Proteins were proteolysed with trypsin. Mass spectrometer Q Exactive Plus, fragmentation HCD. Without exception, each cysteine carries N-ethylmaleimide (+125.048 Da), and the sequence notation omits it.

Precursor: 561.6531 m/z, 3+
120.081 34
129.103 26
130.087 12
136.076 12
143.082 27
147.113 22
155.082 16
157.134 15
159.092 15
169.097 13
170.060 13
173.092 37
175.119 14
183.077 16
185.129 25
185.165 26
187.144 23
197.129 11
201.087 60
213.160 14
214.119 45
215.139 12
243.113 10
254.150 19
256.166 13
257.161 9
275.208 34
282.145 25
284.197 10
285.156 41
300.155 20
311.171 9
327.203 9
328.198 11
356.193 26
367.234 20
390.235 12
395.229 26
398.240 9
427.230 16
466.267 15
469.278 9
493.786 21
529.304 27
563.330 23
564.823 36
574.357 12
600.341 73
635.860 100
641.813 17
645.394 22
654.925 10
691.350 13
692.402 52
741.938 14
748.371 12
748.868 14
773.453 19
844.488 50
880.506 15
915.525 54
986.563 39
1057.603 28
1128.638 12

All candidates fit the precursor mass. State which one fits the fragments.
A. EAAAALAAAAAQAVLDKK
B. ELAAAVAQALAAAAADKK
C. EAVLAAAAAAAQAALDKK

EAVLAAAAAAAQAALDKK, labeled C. The counts of b and y ions that match are 5 for A, 7 for B and 20 for C.

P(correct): 99%
Assigned peaks: 147.113 y1, 275.208 y2, 390.235 y3, 574.357 y5, 645.394 y6, 773.453 y7, 844.488 y8, 915.525 y9, 986.563 y10, 493.786 y10++, 1057.603 y11, 529.304 y11++, 1128.638 y12, 564.823 y12++, 600.341 y13++, 635.860 y14++, 692.402 y15++, 741.938 y16++, 201.087 b2, 300.155 b3, 129.103 y1-H2O, 130.087 y1-NH3, 183.077 b2-H2O, 282.145 b3-H2O, 395.229 b4-H2O, 466.267 b5-H2O, 173.092 a2, 143.082 int. AA, 157.134 int. LA-CO, 185.129 int. LA, 185.165 int. VL-CO, 213.160 int. VL, 214.119 int. AAA, 256.166 int. LAA, 284.197 int. AVL, 285.156 int. AAAA, 327.203 int. LAAA